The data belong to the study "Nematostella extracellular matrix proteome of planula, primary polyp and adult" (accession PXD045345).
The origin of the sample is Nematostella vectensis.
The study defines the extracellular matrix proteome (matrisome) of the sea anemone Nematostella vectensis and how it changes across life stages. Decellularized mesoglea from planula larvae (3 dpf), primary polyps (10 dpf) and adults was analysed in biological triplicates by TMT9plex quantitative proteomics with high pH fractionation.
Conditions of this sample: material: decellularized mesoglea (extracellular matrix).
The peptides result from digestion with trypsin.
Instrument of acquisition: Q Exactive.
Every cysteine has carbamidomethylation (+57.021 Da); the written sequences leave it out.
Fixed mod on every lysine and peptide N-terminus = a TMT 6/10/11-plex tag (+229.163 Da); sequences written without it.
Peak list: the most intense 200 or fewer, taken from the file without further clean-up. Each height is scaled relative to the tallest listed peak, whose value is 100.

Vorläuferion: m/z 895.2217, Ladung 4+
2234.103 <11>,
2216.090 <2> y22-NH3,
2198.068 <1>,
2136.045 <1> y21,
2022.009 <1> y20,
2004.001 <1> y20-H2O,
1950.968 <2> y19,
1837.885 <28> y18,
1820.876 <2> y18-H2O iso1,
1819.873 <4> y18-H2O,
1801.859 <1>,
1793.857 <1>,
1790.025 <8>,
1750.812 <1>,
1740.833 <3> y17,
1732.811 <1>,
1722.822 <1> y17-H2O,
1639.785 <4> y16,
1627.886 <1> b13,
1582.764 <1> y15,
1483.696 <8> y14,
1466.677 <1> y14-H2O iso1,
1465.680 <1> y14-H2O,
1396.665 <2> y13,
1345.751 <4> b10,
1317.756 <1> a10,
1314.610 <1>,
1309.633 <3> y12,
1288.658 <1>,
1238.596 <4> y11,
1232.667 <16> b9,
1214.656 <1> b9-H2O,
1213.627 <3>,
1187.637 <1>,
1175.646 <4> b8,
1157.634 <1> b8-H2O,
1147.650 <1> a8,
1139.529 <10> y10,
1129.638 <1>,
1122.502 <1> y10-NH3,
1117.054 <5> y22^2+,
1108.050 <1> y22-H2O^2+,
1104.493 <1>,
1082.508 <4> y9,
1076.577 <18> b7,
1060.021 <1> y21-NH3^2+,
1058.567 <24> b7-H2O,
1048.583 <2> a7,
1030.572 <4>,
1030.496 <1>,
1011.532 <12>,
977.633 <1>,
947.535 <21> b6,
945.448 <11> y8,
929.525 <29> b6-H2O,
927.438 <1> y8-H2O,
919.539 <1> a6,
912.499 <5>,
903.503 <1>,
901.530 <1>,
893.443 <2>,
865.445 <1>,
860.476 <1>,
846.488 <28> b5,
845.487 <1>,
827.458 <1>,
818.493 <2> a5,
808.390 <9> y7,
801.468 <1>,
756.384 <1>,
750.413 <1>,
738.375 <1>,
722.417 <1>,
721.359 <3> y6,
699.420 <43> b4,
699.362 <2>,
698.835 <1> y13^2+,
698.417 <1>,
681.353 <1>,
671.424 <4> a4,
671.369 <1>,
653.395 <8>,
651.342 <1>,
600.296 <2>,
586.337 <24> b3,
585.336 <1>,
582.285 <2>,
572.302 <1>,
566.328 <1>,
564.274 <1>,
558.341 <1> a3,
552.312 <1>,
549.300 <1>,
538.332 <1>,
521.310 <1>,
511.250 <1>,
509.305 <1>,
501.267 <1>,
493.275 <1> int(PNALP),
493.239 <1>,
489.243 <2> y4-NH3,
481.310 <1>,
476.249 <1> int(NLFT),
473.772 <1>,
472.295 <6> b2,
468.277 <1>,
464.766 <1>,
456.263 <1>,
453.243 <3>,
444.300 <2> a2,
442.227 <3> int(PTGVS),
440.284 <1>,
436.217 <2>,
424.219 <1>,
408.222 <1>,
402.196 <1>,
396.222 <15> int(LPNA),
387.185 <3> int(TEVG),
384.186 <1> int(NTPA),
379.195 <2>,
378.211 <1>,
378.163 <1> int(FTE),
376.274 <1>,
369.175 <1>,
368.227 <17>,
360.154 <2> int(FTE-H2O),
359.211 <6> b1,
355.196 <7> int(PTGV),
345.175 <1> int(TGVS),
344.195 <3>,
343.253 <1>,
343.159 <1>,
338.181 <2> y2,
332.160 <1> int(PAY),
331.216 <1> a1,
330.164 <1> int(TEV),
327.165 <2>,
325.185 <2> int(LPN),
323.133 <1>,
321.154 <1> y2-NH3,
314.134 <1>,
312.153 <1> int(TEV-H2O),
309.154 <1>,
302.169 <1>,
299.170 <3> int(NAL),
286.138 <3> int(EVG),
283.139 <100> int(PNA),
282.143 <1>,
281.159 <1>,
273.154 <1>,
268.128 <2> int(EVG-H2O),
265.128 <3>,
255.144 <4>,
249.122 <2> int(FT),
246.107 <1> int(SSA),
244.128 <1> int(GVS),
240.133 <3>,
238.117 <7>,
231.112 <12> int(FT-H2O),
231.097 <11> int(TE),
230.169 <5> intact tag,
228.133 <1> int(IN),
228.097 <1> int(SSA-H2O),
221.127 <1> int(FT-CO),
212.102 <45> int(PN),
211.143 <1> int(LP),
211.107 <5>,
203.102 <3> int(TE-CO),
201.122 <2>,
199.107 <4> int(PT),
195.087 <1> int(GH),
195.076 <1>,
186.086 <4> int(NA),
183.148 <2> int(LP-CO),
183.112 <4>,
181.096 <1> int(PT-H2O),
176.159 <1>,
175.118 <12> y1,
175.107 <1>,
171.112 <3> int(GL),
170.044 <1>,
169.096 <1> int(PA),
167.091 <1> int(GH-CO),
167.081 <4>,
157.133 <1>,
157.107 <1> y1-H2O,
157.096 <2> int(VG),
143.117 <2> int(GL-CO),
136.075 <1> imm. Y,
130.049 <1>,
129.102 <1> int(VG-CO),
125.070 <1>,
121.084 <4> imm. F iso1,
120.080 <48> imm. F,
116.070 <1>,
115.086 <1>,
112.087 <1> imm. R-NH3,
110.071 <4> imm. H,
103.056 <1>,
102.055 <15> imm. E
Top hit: EINLFTEVGLPNALPTGVSSAVGHHSNTPAYR
Confidence: 99%
Other candidates: none close
Mods: only the fixed ones | Chemical formula: C156[13C]4H250N43[15N]O49 | Calculated mass: 3576.8528 Da | Precursor mass error: +1.4 ppm | Explained intensity: 80% | Bonds covered: 28 of 31 | Protein match: VWFC domain-containing protein (NEMVEDRAFT_v1g244261, A7SC95) | Location: 27-58 | Organism: Nematostella vectensis | Observed mass: 3576.858 Da | Order taken from the database: N27-A30